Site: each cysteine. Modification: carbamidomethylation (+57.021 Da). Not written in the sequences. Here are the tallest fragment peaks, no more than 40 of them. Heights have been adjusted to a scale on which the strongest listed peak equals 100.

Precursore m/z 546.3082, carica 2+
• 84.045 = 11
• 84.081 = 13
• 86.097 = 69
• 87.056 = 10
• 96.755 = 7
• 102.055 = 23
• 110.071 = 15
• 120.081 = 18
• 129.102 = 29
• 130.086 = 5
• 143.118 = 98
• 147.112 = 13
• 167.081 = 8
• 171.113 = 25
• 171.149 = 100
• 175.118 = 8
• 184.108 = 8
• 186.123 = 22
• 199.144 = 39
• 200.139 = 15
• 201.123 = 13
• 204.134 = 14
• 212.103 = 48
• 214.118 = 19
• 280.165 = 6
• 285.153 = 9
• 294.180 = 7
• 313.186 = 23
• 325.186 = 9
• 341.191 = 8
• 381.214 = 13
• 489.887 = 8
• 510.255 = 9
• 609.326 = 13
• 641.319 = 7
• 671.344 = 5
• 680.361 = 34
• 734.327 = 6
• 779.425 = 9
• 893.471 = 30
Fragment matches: y1 at 147.112, y2 at 294.180, y3 at 381.214, y4 at 510.255, y5 at 609.326, y6 at 680.361, y7 at 779.425, y8 at 893.471, b2 at 199.144, b3 at 313.186, y1-H2O at 129.102, y1-NH3 at 130.086, a2 at 171.149, int. NVA at 285.153, imm(E-H2O) at 84.045, imm(K-NH3) at 84.081, imm(N) at 87.056, imm(E) at 102.055, imm(F) at 120.081
Possible sequences:
1) VVNVAVESFK [confident]
PTMs: none
Calculated monoisotopic mass: 1090.6023 Da
Precursor mass error: -0.4 ppm
Cleavages seen: 8 of 9
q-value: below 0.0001
Protein: Dolichyl-diphosphooligosaccharide--protein glycosyltransferase subunit 2 (TRIADDRAFT_64329, B3SAA0)
Location: 371-380
Stretches of unproven order: none

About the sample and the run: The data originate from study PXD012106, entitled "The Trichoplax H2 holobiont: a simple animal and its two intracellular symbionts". Organism of origin: Trichoplax sp. H2. Sample conditions: material: whole animals. The digesting enzyme was trypsin. The instrument was Q Exactive, and the fragmentation method was HCD.